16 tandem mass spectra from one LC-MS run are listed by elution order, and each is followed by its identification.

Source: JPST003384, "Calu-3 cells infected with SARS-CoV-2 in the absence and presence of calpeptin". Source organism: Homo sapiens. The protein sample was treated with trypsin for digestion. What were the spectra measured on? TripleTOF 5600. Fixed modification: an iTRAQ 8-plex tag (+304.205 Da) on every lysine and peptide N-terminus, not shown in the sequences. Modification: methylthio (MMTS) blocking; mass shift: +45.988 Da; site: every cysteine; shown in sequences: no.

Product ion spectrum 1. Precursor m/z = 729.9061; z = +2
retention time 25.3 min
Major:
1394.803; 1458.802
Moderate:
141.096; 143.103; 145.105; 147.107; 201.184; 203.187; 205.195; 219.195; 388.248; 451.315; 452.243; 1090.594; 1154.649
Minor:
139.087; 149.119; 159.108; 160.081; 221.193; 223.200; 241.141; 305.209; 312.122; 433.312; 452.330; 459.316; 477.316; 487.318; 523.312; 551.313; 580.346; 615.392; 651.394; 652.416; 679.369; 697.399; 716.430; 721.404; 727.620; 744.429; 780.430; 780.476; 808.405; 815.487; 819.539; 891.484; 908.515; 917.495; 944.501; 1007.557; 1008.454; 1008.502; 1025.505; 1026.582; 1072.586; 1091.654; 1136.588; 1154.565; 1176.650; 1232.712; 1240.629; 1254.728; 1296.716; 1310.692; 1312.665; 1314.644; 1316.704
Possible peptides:
  M[Oxidation]VQEAEK | high, 90%
Share of listed intensity explained: 41%
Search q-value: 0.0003
Ions assigned:
- 305.21: whole tag
- 451.32: y1
- 452.24: b1
- 487.32: b2-64
- 523.31: a2
- 551.31: b2
- 580.35: y2
- 651.39: y3
- 679.37: b3
- 780.43: y4
- 808.41: b4
- 1007.56: y6
- 1008.50: b6
- 1458.80: precursor

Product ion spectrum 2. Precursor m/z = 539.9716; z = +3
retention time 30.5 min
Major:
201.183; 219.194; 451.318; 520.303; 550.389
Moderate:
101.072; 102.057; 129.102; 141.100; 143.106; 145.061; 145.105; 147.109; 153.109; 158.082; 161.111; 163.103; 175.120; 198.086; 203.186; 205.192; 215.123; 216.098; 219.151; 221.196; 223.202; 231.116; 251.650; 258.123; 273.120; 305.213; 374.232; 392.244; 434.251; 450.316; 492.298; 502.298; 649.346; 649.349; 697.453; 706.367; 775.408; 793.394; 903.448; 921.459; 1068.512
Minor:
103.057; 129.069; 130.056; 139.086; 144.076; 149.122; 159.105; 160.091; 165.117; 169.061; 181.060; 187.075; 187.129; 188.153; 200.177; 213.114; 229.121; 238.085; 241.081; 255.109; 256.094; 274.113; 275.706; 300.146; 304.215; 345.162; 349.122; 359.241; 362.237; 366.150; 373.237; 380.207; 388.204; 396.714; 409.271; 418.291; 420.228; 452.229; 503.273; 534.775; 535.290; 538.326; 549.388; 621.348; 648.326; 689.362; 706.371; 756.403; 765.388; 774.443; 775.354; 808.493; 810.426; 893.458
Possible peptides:
  SQEGSQFVK | very high, 99%
Share of listed intensity explained: 39%
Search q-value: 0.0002
Ions assigned:
- 101.07: imm(Q)
- 102.06: imm(E)
- 255.11: GSQ-18 internal
- 273.12: GSQ internal
- 305.21: whole tag
- 392.24: b1
- 451.32: y1
- 503.27: b2-17
- 520.30: b2
- 550.39: y2
- 621.35: a3
- 649.35: b3
- 697.45: y3
- 706.37: b4
- 793.39: b5
- 808.49: y4-17
- 893.46: a6
- 903.45: b6-18
- 921.46: b6

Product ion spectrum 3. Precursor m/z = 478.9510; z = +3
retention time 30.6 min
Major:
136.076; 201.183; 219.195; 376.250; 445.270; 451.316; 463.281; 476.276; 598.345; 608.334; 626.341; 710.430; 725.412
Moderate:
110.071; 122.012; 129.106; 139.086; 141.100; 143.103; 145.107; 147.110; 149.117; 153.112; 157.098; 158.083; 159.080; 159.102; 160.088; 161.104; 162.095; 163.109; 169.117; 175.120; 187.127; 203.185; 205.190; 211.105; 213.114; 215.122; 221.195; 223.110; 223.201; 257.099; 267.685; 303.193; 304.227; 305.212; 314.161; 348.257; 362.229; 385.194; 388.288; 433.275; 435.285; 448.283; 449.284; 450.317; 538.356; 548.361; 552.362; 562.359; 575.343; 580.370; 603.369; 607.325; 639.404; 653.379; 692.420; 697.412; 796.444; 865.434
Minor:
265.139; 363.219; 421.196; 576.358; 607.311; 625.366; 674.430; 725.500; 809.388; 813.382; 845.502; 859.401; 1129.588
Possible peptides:
  ASYVASTK | very high, 99%
Share of listed intensity explained: 51%
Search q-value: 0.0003
Ions assigned:
- 136.08: imm(Y)
- 267.69: y2-18^2
- 305.21: whole tag
- 348.26: a1
- 376.25: b1
- 435.29: a2
- 445.27: b2-18
- 451.32: y1
- 463.28: b2
- 552.36: y2
- 598.35: a3
- 608.33: b3-18
- 626.34: b3
- 639.40: y3
- 692.42: y4-18
- 697.41: a4
- 710.43: y4
- 725.41: b4
- 796.44: b5

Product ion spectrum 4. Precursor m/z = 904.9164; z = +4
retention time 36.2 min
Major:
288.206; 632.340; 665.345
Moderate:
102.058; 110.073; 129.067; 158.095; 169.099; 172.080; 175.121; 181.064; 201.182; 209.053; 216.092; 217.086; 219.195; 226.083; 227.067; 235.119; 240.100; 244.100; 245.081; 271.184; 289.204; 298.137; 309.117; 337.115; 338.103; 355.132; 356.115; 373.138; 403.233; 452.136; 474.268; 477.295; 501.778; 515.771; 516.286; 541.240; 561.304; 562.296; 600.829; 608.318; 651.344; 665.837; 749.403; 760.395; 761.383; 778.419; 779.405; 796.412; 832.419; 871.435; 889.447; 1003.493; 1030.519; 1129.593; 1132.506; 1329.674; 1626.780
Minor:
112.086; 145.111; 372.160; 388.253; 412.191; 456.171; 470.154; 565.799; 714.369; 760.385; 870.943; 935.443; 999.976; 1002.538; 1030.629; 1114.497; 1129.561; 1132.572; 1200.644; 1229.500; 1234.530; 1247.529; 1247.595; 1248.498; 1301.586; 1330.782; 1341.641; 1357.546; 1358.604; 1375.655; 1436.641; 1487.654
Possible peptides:
  TAMSTPHVAEPAENEQDEQDENGAEASADLR | very high, 99%
Share of listed intensity explained: 60%
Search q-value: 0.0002
Ions assigned:
- 110.07: imm(H)
- 112.09: imm(R-17)
- 129.07: GA internal
- 158.10: y1-17
- 169.10: PA internal
- 175.12: y1
- 235.12: PH internal
- 288.21: y2
- 373.14: ENE internal
- 403.23: y3
- 474.27: y4
- 477.30: b2
- 515.77: b7^2
- 561.30: y5
- 600.83: b9^2
- 632.34: y6
- 665.35: b10^2
- 761.38: y7
- 778.42: b5-18
- 796.41: b5
- 832.42: y8
- 870.94: b14^2
- 871.44: y9-18
- 889.45: y9
- 935.44: b15^2
- 1002.54: a7
- 1003.49: y10
- 1030.52: b7
- 1114.50: y11-18
- 1129.59: b8
- 1132.51: y11
- 1200.64: b9
- 1234.53: b20-17^2
- 1247.53: y12
- 1329.67: b10
- 1358.60: y13-17
- 1626.78: b13

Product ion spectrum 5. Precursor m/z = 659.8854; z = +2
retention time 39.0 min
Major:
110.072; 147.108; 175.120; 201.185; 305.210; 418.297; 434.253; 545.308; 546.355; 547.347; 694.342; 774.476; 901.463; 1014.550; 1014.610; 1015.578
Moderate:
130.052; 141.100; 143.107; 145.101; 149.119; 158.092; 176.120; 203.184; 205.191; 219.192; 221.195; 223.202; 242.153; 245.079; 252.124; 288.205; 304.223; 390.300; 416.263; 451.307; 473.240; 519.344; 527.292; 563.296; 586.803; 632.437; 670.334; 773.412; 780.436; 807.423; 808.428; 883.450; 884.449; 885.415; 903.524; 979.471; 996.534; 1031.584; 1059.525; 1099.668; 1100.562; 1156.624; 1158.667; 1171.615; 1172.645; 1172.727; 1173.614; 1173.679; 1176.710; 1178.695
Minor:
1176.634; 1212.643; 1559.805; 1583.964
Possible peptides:
  LQIDEQLR | very high, 99%
Share of listed intensity explained: 39%
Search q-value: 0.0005
Ions assigned:
- 158.09: y1-17
- 175.12: y1
- 288.21: y2
- 390.30: a1
- 416.26: y3
- 418.30: b1
- 527.29: y4-18
- 545.31: y4
- 546.36: b2
- 773.41: y6
- 774.48: b4
- 883.45: y7-18
- 884.45: y7-17
- 901.46: y7
- 903.52: b5
- 1014.55: b6-17
- 1031.58: b6

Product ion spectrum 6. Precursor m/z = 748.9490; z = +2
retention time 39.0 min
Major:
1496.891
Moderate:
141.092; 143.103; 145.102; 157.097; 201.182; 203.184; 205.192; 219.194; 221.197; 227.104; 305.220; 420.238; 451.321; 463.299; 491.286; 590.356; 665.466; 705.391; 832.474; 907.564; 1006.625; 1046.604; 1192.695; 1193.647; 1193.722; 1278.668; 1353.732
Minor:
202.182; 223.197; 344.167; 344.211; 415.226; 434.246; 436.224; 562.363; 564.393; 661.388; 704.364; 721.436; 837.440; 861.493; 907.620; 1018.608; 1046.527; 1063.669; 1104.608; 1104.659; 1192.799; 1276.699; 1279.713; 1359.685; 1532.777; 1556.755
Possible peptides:
  WVNQTLK | high, 90%
Share of listed intensity explained: 22%
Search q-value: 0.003
Ions assigned:
- 451.32: y1
- 463.30: a1
- 491.29: b1
- 562.36: a2
- 564.39: y2
- 590.36: b2
- 665.47: y3
- 832.47: b4
- 907.56: y5
- 1006.63: y6
- 1018.61: a6
- 1046.60: b6

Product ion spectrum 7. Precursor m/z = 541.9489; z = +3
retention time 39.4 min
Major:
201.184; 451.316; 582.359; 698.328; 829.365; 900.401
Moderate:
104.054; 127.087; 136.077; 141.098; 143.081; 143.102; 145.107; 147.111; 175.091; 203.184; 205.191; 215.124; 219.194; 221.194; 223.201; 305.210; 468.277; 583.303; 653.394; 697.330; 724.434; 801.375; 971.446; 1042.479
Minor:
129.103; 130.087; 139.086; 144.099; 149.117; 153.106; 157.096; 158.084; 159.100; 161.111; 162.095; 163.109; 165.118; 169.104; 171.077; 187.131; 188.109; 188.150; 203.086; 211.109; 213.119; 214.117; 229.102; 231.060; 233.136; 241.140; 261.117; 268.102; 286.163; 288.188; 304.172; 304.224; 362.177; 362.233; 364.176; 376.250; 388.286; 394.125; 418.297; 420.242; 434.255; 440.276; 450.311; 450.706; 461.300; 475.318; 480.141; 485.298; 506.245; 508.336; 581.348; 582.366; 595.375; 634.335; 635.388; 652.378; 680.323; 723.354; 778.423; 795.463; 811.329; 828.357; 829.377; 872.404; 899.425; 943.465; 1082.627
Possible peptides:
  YDDMAAAMK | very high, 99%
Share of listed intensity explained: 63%
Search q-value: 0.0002
Ions assigned:
- 104.05: imm(M)
- 136.08: imm(Y)
- 143.08: AA internal
- 175.09: MA-28 internal
- 203.09: MA internal
- 214.12: AAA internal
- 231.06: DD internal
- 305.21: whole tag
- 440.28: a1
- 451.32: y1
- 468.28: b1
- 582.36: y2
- 583.30: b2
- 635.39: y3-18
- 653.39: y3
- 680.32: b3-18
- 698.33: b3
- 724.43: y4
- 795.46: y5
- 801.38: a4
- 829.37: b4
- 872.40: a5
- 900.40: b5
- 971.45: b6
- 1042.48: b7

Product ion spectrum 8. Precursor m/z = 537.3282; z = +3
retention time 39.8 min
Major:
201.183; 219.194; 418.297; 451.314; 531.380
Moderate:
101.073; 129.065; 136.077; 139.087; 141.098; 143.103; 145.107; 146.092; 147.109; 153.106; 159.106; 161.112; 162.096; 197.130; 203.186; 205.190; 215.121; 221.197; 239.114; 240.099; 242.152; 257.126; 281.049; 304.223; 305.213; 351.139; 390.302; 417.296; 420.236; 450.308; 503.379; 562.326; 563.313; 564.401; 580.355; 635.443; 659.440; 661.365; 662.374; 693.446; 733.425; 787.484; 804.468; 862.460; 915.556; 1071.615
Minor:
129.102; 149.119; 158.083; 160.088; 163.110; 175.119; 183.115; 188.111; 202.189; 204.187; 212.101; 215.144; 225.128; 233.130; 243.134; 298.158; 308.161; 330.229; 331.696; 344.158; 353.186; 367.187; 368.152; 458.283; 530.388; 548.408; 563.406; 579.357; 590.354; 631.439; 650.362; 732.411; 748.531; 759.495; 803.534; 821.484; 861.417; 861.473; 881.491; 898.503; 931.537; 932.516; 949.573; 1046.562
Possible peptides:
  SGNVAELALK | very high, 99%
Share of listed intensity explained: 19%
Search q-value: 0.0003
Ions assigned:
- 305.21: whole tag
- 451.31: y1
- 563.31: b3
- 564.40: y2
- 635.44: y3
- 662.37: b4
- 733.43: b5
- 748.53: y4
- 862.46: b6
- 1046.56: b8

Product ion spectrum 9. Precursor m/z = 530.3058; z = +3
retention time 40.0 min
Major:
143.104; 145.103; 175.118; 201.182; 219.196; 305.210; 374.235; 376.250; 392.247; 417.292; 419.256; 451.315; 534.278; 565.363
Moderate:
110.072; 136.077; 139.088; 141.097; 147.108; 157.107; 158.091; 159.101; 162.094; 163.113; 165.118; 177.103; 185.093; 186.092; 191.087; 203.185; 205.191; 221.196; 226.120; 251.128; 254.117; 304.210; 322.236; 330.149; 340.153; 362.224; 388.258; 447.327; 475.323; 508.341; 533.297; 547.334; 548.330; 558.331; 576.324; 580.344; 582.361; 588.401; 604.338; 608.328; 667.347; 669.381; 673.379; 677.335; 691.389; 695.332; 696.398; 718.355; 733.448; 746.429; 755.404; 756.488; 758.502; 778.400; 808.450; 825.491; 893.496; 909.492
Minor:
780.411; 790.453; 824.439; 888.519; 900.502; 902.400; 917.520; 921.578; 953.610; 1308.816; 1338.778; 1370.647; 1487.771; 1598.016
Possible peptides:
  SPSIGFMNK | very high, 99%
Share of listed intensity explained: 19%
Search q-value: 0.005
Ions assigned:
- 305.21: whole tag
- 392.25: b1
- 451.32: y1
- 548.33: a3
- 565.36: y2
- 576.32: b3
- 696.40: y3
- 746.43: b5
- 893.50: b6

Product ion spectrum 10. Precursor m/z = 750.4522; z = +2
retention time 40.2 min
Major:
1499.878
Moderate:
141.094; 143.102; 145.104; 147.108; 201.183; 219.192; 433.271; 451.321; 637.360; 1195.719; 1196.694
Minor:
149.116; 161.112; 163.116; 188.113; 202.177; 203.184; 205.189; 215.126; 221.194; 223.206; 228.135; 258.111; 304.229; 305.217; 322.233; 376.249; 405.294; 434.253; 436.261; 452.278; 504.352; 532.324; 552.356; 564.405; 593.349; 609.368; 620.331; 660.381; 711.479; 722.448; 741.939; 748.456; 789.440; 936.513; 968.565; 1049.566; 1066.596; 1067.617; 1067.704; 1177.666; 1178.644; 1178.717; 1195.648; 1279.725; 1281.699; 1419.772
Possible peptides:
  QVQEFLK | high, 90%
Share of listed intensity explained: 13%
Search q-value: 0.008
Ions assigned:
- 433.27: b1
- 451.32: y1
- 504.35: a2
- 564.41: y2
- 711.48: y3
- 741.94: precursor-17^2
- 789.44: b4
- 936.51: b5
- 968.57: y5

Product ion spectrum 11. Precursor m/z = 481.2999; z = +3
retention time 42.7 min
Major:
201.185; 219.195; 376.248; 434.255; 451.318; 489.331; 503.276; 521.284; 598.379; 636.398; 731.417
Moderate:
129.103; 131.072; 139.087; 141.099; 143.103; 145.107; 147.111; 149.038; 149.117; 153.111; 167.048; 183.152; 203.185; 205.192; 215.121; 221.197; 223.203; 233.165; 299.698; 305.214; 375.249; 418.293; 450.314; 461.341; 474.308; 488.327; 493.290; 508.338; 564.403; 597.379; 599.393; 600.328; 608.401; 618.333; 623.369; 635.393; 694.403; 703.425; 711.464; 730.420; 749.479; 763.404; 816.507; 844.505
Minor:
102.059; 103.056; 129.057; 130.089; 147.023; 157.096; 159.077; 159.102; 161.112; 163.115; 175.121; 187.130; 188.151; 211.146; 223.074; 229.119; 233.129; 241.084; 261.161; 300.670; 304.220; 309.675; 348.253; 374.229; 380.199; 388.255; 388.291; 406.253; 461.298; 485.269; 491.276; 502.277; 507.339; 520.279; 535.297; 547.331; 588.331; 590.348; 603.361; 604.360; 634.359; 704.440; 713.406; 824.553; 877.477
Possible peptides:
  ESPLLFK | very high, 99%
Share of listed intensity explained: 49%
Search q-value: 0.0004
Ions assigned:
- 233.17: LF-28 internal
- 261.16: LF internal
- 299.70: y2^2
- 305.21: whole tag
- 406.25: a1
- 434.26: b1
- 451.32: y1
- 461.30: y5^2
- 493.29: a2
- 503.28: b2-18
- 521.28: b2
- 590.35: a3
- 598.38: y2
- 600.33: b3-18
- 618.33: b3
- 703.43: a4
- 711.46: y3
- 713.41: b4-18
- 731.42: b4
- 816.51: a5
- 824.55: y4
- 844.51: b5

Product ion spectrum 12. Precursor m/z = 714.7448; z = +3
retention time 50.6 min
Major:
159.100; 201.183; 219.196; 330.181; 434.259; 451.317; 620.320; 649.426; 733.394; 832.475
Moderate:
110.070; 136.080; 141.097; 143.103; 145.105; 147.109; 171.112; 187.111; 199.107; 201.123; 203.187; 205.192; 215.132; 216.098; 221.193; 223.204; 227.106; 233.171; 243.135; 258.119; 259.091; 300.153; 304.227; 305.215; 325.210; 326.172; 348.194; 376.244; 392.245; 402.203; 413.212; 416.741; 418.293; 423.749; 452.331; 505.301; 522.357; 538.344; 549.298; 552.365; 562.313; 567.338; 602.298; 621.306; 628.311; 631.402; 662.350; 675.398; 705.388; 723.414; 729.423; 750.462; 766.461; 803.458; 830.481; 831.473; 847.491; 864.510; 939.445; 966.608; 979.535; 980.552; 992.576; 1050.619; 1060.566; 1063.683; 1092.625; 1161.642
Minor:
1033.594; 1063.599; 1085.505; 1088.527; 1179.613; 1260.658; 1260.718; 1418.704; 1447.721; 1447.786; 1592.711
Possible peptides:
  EADLVFISVNTPTK | very high, 99%
Share of listed intensity explained: 50%
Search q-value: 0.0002
Ions assigned:
- 171.11: TP-28 internal
- 199.11: TP internal
- 201.12: IS internal
- 216.10: NT internal
- 305.22: whole tag
- 325.21: y3^2
- 330.18: FIS-18 internal
- 348.19: FIS internal
- 423.75: y5-18^2
- 434.26: b1
- 451.32: y1
- 505.30: b2
- 552.37: y2
- 602.30: b3-18
- 620.32: b3
- 631.40: y3-18
- 649.43: y3
- 733.39: b4
- 750.46: y4
- 832.48: b5
- 847.49: y5-17
- 864.51: y5
- 979.54: b6
- 1033.59: y7-17
- 1050.62: y7
- 1092.63: b7
- 1161.64: b8-18
- 1260.72: b9-18

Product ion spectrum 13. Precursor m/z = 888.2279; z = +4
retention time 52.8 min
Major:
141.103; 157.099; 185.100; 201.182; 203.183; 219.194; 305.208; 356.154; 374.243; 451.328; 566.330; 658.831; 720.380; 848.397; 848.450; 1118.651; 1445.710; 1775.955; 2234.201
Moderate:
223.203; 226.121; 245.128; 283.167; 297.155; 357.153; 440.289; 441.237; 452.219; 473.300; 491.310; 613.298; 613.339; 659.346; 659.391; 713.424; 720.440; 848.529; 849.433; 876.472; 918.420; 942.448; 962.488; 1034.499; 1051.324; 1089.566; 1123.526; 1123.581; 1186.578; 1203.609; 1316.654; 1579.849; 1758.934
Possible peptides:
  SVNDQPSGNLPFLKPDDIQYFDK | high, 90%
Share of listed intensity explained: 23%
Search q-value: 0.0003
Ions assigned:
- 473.30: b2-18
- 491.31: b2
- 713.42: y3
- 720.38: b4
- 848.45: b5
- 876.47: y4
- 1089.57: b8
- 1186.58: b9-17
- 1203.61: b9
- 1316.65: b10
- 1579.85: y22^2
- 2234.20: y13

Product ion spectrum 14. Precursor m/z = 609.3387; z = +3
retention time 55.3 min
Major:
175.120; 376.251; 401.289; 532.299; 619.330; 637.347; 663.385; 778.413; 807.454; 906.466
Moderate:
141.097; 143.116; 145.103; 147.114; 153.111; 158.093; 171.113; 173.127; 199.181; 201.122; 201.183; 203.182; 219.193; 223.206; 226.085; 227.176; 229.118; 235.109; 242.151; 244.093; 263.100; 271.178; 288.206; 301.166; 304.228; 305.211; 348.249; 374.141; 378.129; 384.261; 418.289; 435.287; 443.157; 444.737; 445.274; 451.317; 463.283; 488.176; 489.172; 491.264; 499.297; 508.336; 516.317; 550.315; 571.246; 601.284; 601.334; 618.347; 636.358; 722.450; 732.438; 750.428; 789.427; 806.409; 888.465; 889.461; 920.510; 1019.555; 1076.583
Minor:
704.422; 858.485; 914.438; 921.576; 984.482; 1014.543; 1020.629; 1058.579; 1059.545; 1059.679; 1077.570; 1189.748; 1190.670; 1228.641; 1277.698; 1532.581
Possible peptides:
  ASSSLGLQDFDLLR | very high, 99%
Share of listed intensity explained: 70%
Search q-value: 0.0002
Ions assigned:
- 158.09: y1-17
- 171.11: LG internal
- 173.13: SL-28 internal
- 175.12: y1
- 199.18: LL-28 internal
- 201.12: SL internal
- 227.18: LL internal
- 229.12: DL internal
- 242.15: LQ internal
- 244.09: QD internal
- 271.18: y2-17
- 288.21: y2
- 305.21: whole tag
- 376.25: b1
- 378.13: DFD internal
- 384.26: y3-17
- 401.29: y3
- 435.29: a2
- 444.74: y7-18^2
- 445.27: b2-18
- 463.28: b2
- 516.32: y4
- 532.30: b3-18
- 550.32: b3
- 619.33: b4-18
- 637.35: b4
- 663.39: y5
- 750.43: b5
- 778.41: y6
- 807.45: b6
- 888.47: y7-18
- 906.47: y7
- 1019.56: y8
- 1058.58: y9-18
- 1059.55: y9-17
- 1076.58: y9

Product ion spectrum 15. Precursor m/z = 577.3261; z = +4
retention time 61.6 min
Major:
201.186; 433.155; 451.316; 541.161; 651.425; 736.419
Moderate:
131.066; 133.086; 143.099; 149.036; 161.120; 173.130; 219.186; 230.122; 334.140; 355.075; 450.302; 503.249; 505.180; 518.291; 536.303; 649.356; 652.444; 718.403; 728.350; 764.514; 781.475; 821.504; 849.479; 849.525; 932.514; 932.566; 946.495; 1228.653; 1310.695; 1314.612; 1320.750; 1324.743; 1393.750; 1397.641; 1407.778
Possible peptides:
  SGSLSLTQFADMISLK | high, 90%
Share of listed intensity explained: 32%
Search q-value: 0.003
Ions assigned:
- 334.14: FAD internal
- 451.32: y1
- 518.29: b3-18
- 536.30: b3
- 651.43: y3
- 718.40: b5-18
- 736.42: b5
- 764.51: y4
- 1393.75: b11-18

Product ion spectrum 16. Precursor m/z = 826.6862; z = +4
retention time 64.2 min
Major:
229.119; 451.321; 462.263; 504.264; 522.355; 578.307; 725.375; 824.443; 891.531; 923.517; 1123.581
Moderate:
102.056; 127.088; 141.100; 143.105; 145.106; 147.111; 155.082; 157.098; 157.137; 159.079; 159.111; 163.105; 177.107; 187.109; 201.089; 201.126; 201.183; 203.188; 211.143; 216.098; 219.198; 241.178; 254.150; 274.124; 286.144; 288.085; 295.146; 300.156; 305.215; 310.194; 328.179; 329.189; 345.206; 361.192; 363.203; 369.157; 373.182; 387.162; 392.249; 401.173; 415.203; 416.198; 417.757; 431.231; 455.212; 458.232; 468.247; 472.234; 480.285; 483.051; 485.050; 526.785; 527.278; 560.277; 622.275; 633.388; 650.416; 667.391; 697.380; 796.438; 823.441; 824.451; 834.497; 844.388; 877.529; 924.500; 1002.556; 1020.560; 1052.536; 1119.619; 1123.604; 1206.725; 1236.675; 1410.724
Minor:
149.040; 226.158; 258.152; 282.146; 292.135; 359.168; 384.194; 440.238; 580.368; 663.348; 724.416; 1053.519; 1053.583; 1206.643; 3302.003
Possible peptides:
  SADFVVEAIGDDVGTLGFSVEGPSQAK | very high, 99%
Share of listed intensity explained: 49%
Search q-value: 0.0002
Ions assigned:
- 102.06: imm(E)
- 127.09: GP-28 internal
- 155.08: GP internal
- 157.10: VG internal
- 159.11: SV-28 internal
- 187.11: SV internal
- 216.10: SQ internal
- 229.12: VE internal
- 282.15: VEA-18 internal
- 300.16: VEA internal
- 392.25: b1
- 417.76: y5^2
- 451.32: y1
- 522.36: y2
- 578.31: b3
- 633.39: y3-17
- 650.42: y3
- 697.38: y11-17^2
- 725.38: b4
- 824.44: b5
- 834.50: y5
- 891.53: y6
- 923.52: b6
- 1002.56: y7-18
- 1020.56: y7
- 1052.54: b7
- 1119.62: y8
- 1123.60: b8
- 1206.64: y9
- 1236.68: b9